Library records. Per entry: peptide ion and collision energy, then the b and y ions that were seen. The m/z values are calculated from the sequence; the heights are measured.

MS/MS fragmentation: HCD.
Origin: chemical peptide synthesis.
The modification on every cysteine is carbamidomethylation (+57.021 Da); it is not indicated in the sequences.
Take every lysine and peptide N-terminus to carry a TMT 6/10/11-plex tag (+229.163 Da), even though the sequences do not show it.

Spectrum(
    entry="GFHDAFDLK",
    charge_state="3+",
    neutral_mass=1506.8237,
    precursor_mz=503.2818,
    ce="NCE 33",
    ions=[
    (286.163,220,"b3++"),
    (343.677,999,"b4++"),
    (376.276,190,"y1+"),
    (379.195,430,"b5++"),
    (434.260,80,"b2+"),
    (452.729,20,"b6++"),
    (489.360,160,"y2+"),
    (510.243,110,"b7++"),
    (571.319,20,"b3+"),
    (604.387,130,"y3+"),
    (686.346,20,"b4+"),
    (751.455,70,"y4+"),
    (757.383,10,"b5+"),
    (822.492,30,"y5+"),
    (937.519,10,"y6+")
]
)

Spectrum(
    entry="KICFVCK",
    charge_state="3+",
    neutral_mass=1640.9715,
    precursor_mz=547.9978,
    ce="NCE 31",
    ions=[
    (268.657,90,"y2++"),
    (294.218,330,"b1++"),
    (350.760,370,"b2++"),
    (376.276,370,"y1+"),
    (430.775,829,"b3++"),
    (504.309,729,"b4++"),
    (536.306,999,"y2+"),
    (553.843,689,"b5++"),
    (587.428,100,"b1+"),
    (633.859,200,"b6++"),
    (635.375,519,"y3+"),
    (782.443,380,"y4+"),
    (942.474,370,"y5+"),
    (1007.611,90,"b4+"),
    (1055.558,210,"y6+"),
    (1106.680,140,"b5+")
]
)

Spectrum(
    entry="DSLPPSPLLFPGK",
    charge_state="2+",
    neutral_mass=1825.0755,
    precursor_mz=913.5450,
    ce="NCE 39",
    ions=[
    (345.197,220,"b1+"),
    (376.276,140,"y1+"),
    (432.229,679,"b2+"),
    (433.297,50,"y2+"),
    (500.823,10,"y7++"),
    (530.350,999,"y3+"),
    (545.313,629,"b3+"),
    (641.392,270,"y10++"),
    (642.366,90,"b4+"),
    (677.418,260,"y4+"),
    (790.502,60,"y5+"),
    (826.451,60,"b6+"),
    (903.586,10,"y6+"),
    (1000.639,80,"y7+"),
    (1036.588,30,"b8+"),
    (1087.671,30,"y8+"),
    (1149.672,30,"b9+"),
    (1184.724,40,"y9+"),
    (1281.777,90,"y10+"),
    (1296.740,20,"b10+")
]
)

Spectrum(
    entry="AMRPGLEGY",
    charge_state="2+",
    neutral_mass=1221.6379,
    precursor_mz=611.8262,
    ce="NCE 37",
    ions=[
    (182.081,999,"y1+"),
    (239.103,466,"y2+"),
    (301.207,289,"b1+"),
    (343.204,44,"b4++"),
    (368.145,44,"y3+"),
    (371.715,155,"b5++"),
    (396.206,67,"y7++"),
    (432.248,333,"b2+"),
    (492.779,733,"b7++"),
    (521.289,222,"b8++"),
    (588.349,178,"b3+"),
    (635.304,777,"y6+"),
    (742.423,67,"b5+"),
    (791.405,155,"y7+"),
    (855.507,44,"b6+"),
    (922.445,289,"y8+"),
    (984.550,44,"b7+"),
    (1041.571,44,"b8+")
]
)

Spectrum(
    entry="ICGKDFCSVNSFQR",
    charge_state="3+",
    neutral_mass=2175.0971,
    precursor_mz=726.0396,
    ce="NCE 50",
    ions=[
    (175.119,999,"y1+"),
    (303.178,120,"y2+"),
    (343.254,400,"b1+"),
    (450.246,100,"y3+"),
    (459.286,130,"b4++"),
    (503.285,210,"b2+"),
    (516.799,789,"b5++"),
    (537.278,140,"y4+"),
    (560.306,100,"b3+"),
    (590.333,100,"b6++"),
    (651.321,80,"y5+"),
    (670.349,110,"b7++"),
    (713.865,90,"b8++"),
    (750.389,60,"y6+"),
    (820.420,50,"b10++"),
    (837.421,160,"y7+"),
    (997.452,100,"y8+"),
    (1032.591,40,"b5+"),
    (1144.520,210,"y9+"),
    (1259.547,30,"y10+")
]
)

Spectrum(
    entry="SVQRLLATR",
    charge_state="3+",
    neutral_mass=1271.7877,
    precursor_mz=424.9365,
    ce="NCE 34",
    ions=[
    (175.119,769,"y1+"),
    (230.648,30,"y4++"),
    (276.167,140,"y2+"),
    (287.190,20,"y5++"),
    (317.202,200,"b1+"),
    (347.204,729,"y3+"),
    (350.719,679,"b4++"),
    (365.240,80,"y6++"),
    (407.261,190,"b5++"),
    (416.271,869,"b2+"),
    (429.269,80,"y7++"),
    (460.288,999,"y4+"),
    (463.803,400,"b6++"),
    (478.804,120,"y8++"),
    (499.321,699,"b7++"),
    (544.329,290,"b3+"),
    (549.845,669,"b8++"),
    (573.372,729,"y5+")
]
)

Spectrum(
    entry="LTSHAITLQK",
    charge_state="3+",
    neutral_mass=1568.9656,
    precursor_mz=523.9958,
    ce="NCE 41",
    ions=[
    (334.700,999,"b4++"),
    (343.254,100,"b1+"),
    (370.219,390,"b5++"),
    (376.276,370,"y1+"),
    (426.761,30,"b6++"),
    (444.302,210,"b2+"),
    (504.334,440,"y2+"),
    (531.334,839,"b3+"),
    (614.367,20,"y9++"),
    (617.418,210,"y3+"),
    (668.393,210,"b4+"),
    (718.466,340,"y4+"),
    (739.430,110,"b5+"),
    (831.550,90,"y5+"),
    (902.587,20,"y6+")
]
)

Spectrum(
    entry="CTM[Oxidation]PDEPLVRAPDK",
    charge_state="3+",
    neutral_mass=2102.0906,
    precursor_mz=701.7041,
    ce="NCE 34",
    ions=[
    (294.681,30,"y3++"),
    (330.200,10,"y4++"),
    (376.276,270,"y1+"),
    (390.201,110,"b1+"),
    (408.250,20,"y5++"),
    (457.785,20,"y6++"),
    (491.249,60,"b2+"),
    (562.853,829,"y8++"),
    (588.355,190,"y3+"),
    (627.374,999,"y9++"),
    (638.284,80,"b3+"),
    (659.393,130,"y4+"),
    (722.860,30,"b10++"),
    (733.414,130,"y11++"),
    (806.932,20,"y12++"),
    (850.364,110,"b5+"),
    (857.456,20,"y13++"),
    (864.418,40,"b13++"),
    (979.406,70,"b6+")
]
)